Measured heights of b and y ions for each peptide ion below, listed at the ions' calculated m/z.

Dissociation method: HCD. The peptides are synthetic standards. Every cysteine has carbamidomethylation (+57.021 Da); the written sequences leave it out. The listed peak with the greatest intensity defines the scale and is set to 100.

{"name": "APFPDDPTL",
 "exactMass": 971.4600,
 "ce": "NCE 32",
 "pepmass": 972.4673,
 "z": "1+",
 "msms": [[169.097, 29, "b(2)"], [233.150, 7, "y(2)"], [316.166, 31, "b(3)"], [330.202, 52, "y(3)"], [413.218, 4, "b(4)"], [445.229, 19, "y(4)"], [528.245, 8, "b(5)"], [643.272, 65, "b(6)"], [657.309, 100, "y(6)"], [804.377, 21, "y(7)"], [901.430, 8, "y(8)"]]}

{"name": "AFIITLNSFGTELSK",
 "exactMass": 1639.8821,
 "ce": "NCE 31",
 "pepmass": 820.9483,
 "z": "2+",
 "msms": [[147.113, 5, "y(1)"], [219.113, 100, "b(2)"], [234.145, 16, "y(2)"], [332.197, 77, "b(3)"], [347.229, 10, "y(3)"], [445.281, 9, "b(4)"], [476.271, 10, "y(4)"], [546.329, 9, "b(5)"], [548.288, 2, "y(10)^2"], [577.319, 7, "y(5)"], [634.341, 31, "y(6)"], [781.409, 23, "y(7)"], [860.488, 2, "b(8)"], [868.441, 30, "y(8)"], [982.484, 54, "y(9)"], [1095.568, 34, "y(10)"], [1196.616, 69, "y(11)"], [1309.700, 30, "y(12)"], [1422.784, 6, "y(13)"]]}

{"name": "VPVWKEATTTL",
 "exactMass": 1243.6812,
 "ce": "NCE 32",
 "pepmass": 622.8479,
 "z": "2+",
 "msms": [[132.102, 33, "y(1)"], [197.128, 100, "b(2)"], [233.150, 91, "y(2)"], [296.197, 19, "b(3)"], [334.197, 11, "y(3)"], [370.211, 14, "b(6)^2"], [482.276, 14, "b(4)"], [573.314, 76, "y(10)^2"], [739.414, 7, "b(6)"], [763.420, 25, "y(7)"], [810.451, 10, "b(7)"], [911.499, 16, "b(8)"], [949.499, 85, "y(8)"], [1012.546, 22, "b(9)"], [1048.567, 36, "y(9)"], [1113.594, 9, "b(10)"], [1145.620, 14, "y(10)"]]}

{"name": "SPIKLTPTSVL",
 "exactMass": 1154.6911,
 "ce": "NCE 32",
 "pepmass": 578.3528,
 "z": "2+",
 "msms": [[132.102, 31, "y(1)"], [185.092, 9, "b(2)"], [231.170, 29, "y(2)"], [298.176, 10, "b(3)"], [318.202, 4, "y(3)"], [419.755, 8, "b(8)^2"], [426.271, 9, "b(4)"], [463.271, 16, "b(9)^2"], [516.303, 18, "y(5)"], [539.355, 17, "b(5)"], [640.403, 56, "b(6)"], [838.503, 19, "b(8)"], [858.529, 6, "y(8)"], [925.535, 100, "b(9)"], [971.614, 6, "y(9)"], [1024.604, 18, "b(10)"]]}

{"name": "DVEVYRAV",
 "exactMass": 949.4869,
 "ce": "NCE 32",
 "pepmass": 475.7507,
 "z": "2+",
 "msms": [[118.086, 6, "y(1)"], [189.123, 5, "y(2)"], [215.103, 29, "b(2)"], [344.145, 11, "b(3)"], [345.224, 10, "y(3)"], [508.288, 46, "y(4)"], [607.356, 47, "y(5)"], [736.399, 100, "y(6)"], [762.378, 2, "b(6)"]]}

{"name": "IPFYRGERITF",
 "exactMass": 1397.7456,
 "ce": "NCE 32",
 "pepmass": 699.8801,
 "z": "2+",
 "msms": [[166.086, 65, "y(1)"], [211.144, 18, "b(2)"], [267.134, 38, "y(2)"], [358.213, 8, "b(3)"], [510.275, 79, "b(8)^2"], [521.276, 17, "b(4)"], [536.319, 21, "y(4)"], [566.817, 11, "b(9)^2"], [594.812, 14, "y(9)^2"], [617.341, 51, "b(10)^2"], [643.338, 100, "y(10)^2"], [677.377, 22, "b(5)"], [722.383, 46, "y(6)"], [863.441, 24, "b(7)"], [878.484, 7, "y(7)"]]}

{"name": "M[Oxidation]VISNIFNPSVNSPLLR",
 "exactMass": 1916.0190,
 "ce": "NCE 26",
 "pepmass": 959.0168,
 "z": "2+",
 "msms": [[175.119, 5, "y(1)"], [247.111, 25, "b(2)"], [360.195, 40, "b(3)"], [561.270, 15, "b(5)"], [585.372, 10, "y(5)"], [674.354, 35, "b(6)"], [699.415, 25, "y(6)"], [935.466, 20, "b(8)"], [982.568, 100, "y(9)"], [1096.611, 35, "y(10)"], [1243.679, 60, "y(11)"], [1356.763, 10, "y(12)"], [1470.806, 5, "y(13)"], [1557.838, 10, "y(14)"]]}

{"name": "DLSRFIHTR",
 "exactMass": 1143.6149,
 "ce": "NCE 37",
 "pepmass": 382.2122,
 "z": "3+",
 "msms": [[175.119, 100, "y(1)"], [207.116, 6, "y(3)^2"], [229.118, 4, "b(2)"], [276.167, 27, "y(2)"], [337.193, 2, "y(5)^2"], [413.226, 37, "y(3)"], [415.243, 3, "y(6)^2"], [458.759, 38, "y(7)^2"], [472.251, 20, "b(4)"], [515.301, 8, "y(8)^2"], [526.310, 9, "y(4)"], [619.320, 7, "b(5)"], [673.378, 16, "y(5)"]]}